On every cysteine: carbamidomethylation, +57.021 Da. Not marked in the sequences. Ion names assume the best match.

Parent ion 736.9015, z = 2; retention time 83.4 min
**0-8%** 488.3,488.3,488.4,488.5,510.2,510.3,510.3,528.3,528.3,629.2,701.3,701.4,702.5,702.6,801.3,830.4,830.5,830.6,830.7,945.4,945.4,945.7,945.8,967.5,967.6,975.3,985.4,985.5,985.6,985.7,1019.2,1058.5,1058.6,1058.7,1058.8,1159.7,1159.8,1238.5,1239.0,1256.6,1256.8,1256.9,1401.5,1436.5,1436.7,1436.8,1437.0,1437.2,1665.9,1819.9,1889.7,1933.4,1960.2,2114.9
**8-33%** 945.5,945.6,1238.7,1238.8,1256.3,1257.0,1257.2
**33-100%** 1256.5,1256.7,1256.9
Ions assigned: y4 at 488.3, b5-H2O at 510.3, y11++ at 629.2, y7 at 830.5, y8 at 945.5, b9 at 985.6, y11-H2O at 1238.8, y11 at 1256.7
Suggested sequence: SEPTIDQTISILR 99%
Formula: C63H109N17O23 | Theoretical neutral mass: 1471.7882 Da | Mass error: +0.2 ppm | Backbone bonds with an ion: 4 of 12 | Protein: IstB-like ATP binding family protein (TS59_0675, A0AAE2JTN0) | Neutral mass: 1471.788 Da | Specificity: one end was not made by the enzyme

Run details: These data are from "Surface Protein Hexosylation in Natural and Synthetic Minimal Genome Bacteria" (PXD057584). The study covers Mycoplasmoides genitalium G37 and Mycoplasma mycoides subsp. capri str. GM12. Experimental condition: strain: JCVI-Syn3A; material: membrane-enriched cell fraction; genotype: synthetic minimal genome; medium: SP4 medium with 3 mg/mL maltose; time: stationary phase; extract: trypsin/Lys-C digest, C18 cleanup. Digestion protease: trypsin. The experiment used LTQ Orbitrap Velos Pro as its mass spectrometer. Fragment m/z values are accurate only to about 0.5.